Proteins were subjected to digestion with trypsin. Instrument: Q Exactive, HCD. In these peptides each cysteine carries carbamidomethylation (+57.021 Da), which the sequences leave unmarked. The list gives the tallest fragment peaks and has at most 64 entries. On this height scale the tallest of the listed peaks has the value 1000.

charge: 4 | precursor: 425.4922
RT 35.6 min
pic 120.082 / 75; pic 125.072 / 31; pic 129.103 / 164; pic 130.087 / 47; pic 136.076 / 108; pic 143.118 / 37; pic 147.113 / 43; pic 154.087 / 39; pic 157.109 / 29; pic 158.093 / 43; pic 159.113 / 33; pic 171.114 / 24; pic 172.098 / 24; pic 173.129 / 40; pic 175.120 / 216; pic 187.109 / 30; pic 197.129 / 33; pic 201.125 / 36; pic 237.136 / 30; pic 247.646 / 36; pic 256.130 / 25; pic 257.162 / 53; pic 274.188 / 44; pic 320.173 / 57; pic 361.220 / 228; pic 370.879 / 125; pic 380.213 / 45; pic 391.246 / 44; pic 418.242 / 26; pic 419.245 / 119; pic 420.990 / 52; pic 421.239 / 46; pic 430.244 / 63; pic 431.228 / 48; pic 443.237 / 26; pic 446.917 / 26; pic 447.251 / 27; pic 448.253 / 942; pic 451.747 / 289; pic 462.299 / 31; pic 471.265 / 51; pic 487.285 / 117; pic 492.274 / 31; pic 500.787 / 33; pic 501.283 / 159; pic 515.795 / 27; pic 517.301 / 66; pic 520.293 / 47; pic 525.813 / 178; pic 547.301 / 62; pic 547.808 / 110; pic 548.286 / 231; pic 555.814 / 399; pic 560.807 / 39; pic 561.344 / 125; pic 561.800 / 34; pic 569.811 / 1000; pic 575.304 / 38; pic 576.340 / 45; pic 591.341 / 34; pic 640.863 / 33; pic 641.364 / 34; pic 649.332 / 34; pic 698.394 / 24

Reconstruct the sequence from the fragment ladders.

Precursor record: m/z 425.4922 | charge 4+ | neutral mass 1697.940 Da.

In the y series, reading runs from the C-terminus and begins at water plus a proton (19.018):
y1 175.120: +156.102 = R
y2 274.188: +99.068 = V
y3 361.220: +87.032 = S
y4 448.253: +87.033 = S
y5 561.344: +113.091 = L/I
y6 698.394: +137.050 = H
Intact peptide (MH+) less the final y ion: 1000.55 = an unassigned stretch

b ladder, read from the N-terminal end, beginning with a proton (1.007):
b2 320.173: +319.166 = a gap that may be R + Y (this step gives no order)
b3 419.245: +99.072 = V
b4 548.286: +129.041 = E
b5 649.332: +101.046 = T

Joining the ladders at b 649.332 and y 698.394: 352.23 = an unassigned stretch

These steps get as far as (319.166 Da)VET(352.23 Da)HLSSVR, leaving the gaps open. L is written for L/I.

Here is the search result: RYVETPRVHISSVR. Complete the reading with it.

The gap of 319.166 is RY, calculated 319.164.
The gap of 352.23 is PRV, calculated 352.222.
The whole peptide comes to 1697.933 Da, against 1697.940 measured.

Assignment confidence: 0.99
Identified fragments:
  136.076 imm Y
  157.109 y_1-H2O
  158.093 y_1-NH3
  159.113 internal-SV-CO
  173.129 internal-IS-CO
  175.120 y_1
  187.109 internal-SV
  201.125 internal-IS
  237.136 internal-VH
  257.162 y_2-NH3
  274.188 y_2
  320.173 b_2
  361.220 y_3
  380.213 b_9+++
  391.246 a_3
  419.245 b_3
  420.990 p-H2O++++
  421.239 p-NH3++++
  430.244 y_4-H2O
  431.228 y_4-NH3
  443.237 b_7-NH3++
  446.917 b_11+++
  447.251 b_11+++ iso1
  448.253 y_4
  451.747 b_7++
  492.274 b_8-H2O++
  501.283 b_8++
  517.301 y_9-NH3++
  520.293 a_4
  525.813 y_9++
  548.286 b_4
  560.807 b_9-H2O++
  561.344 y_5
  569.811 b_9++
  576.340 y_10++
  640.863 y_11++
  641.364 y_11++ iso1
  649.332 b_5
  698.394 y_6